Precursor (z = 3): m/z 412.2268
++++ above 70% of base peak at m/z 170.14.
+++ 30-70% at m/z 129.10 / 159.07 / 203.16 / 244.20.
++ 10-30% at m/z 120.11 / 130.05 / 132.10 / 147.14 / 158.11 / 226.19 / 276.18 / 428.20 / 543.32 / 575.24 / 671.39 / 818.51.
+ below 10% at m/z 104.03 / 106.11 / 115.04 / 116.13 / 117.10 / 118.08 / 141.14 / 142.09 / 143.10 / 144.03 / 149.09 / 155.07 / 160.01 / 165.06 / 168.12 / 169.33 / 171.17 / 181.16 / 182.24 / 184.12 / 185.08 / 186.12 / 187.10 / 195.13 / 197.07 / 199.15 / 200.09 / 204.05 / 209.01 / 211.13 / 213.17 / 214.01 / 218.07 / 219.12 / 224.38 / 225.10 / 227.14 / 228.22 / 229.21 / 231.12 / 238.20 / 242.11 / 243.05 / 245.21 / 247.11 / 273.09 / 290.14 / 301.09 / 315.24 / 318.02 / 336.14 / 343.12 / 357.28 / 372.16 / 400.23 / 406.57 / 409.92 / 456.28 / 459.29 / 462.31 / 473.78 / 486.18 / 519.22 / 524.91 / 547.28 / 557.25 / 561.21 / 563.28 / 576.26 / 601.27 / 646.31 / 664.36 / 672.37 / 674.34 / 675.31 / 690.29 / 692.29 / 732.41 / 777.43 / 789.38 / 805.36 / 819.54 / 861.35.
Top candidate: WMVFKGEIPK - 0.99
Chemical formula: C60H91N13O13S
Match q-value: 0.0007
Residues the ladder does not order: G6-E7
Peak annotations:
244.20: y2+
159.07: immonium W
129.10: y1-H2O+
543.32: y5+
120.11: immonium F
671.39: y6+
226.19: y2-H2O+
818.51: y7+
147.14: y1+
409.92: y7++
357.28: y3+
290.14: a2+
692.29: b5+
459.29: y8++
104.03: immonium M
674.34: b5-H2O+
524.91: y9++
672.37: y6+ iso1
675.31: b5-H2O+ iso1
819.54: y7+ iso1

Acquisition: Enzyme used for proteolysis: trypsin. Recorded on Orbitrap Fusion Lumos. Fragment m/z values are accurate only to about 0.5.